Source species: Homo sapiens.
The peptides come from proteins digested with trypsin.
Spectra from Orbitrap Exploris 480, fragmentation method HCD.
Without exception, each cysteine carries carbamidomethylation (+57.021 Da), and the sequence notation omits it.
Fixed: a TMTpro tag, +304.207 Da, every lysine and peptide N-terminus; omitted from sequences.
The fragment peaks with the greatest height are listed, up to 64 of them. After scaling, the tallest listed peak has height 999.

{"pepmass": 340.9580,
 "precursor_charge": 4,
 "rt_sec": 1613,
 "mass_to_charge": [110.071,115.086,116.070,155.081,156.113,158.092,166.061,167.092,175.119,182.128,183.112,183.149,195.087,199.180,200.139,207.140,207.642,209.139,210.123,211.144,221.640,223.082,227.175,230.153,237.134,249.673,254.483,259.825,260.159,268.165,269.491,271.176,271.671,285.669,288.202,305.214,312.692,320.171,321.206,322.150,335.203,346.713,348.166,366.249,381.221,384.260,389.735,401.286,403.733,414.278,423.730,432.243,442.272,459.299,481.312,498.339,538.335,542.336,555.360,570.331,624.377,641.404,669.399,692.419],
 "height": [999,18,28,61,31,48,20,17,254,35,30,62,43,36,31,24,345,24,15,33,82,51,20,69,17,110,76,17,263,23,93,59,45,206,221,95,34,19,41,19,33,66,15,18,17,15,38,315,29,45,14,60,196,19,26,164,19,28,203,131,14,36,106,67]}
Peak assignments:
110.071  imm. H
155.081  internal-GP
158.092  y1-17
167.092  internal-HG-28
175.119  y1
183.149  internal-PL-28
195.087  internal-HG
199.180  internal-LL-28
209.139  internal-VH-28
211.144  internal-PL
221.640  b1^2
227.175  internal-LL
237.134  internal-VH
249.673  y4^2
268.165  internal-GPL
269.491  b4^3
271.176  y2-17
285.669  b2^2
288.202  y2
305.214  cleaved tag
335.203  b3^2
346.713  y6^2
384.260  y3-17
401.286  y3
403.733  b4^2
414.278  a1
423.730  b5-17^2
432.243  b5^2
442.272  b1
481.312  y4-17
498.339  y4
538.335  y5-17
542.336  a2
555.360  y5
570.331  b2
641.404  a3
669.399  b3
692.419  y6
Rank 1: HQVHGPLLR (prob. 0.99)
Modified residues: only the fixed ones
Molecular formula: C55[13C]7H102N18[15N]2O14
Precursor error: -2.3 ppm
Bonds covered: 8 of 8
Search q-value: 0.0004
Source protein: Basement membrane-specific heparan sulfate proteoglycan core protein (HSPG2, P98160)
Position in protein: 2871-2879
Species: Homo sapiens
Stretches of unproven order: none